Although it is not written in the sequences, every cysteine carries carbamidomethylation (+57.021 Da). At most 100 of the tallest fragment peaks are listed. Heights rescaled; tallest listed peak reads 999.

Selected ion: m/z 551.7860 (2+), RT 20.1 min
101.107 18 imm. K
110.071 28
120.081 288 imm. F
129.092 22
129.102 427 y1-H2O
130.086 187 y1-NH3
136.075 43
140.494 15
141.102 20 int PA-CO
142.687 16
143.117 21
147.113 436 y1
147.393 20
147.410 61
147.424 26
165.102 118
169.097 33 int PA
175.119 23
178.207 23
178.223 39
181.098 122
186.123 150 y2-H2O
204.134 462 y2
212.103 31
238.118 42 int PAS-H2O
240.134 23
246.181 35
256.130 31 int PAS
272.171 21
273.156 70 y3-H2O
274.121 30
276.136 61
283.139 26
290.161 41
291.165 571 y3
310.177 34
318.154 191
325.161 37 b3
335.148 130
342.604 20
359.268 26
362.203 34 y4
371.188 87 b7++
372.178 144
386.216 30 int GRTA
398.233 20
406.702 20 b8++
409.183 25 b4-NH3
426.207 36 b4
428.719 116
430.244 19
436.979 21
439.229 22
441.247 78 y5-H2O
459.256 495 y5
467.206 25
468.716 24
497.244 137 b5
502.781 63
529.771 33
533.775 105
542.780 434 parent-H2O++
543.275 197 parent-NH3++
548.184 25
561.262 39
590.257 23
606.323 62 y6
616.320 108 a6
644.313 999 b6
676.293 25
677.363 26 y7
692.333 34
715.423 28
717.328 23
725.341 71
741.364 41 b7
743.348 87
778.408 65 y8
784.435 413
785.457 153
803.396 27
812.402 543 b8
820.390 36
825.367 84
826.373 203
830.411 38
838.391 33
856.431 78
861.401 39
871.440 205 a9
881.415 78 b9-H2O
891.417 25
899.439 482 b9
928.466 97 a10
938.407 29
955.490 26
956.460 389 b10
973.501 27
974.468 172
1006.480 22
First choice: [-17.0265]-QGRTAFPASGK, near certain, 99%
Chemical formula: C48H75N15O15
Calculated mass: 1101.5567 Da
Mass error: +0.7 ppm
Intensity explained: 67%
Bond coverage: 8 of 10
Precursor neutral mass: 1101.557 Da

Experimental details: Sample details: run type: standard; material: synthetic tryptic peptide pool. Tandem mass spectra were obtained on Orbitrap Fusion ETD by means of HCD fragmentation. Material: synthetic peptides.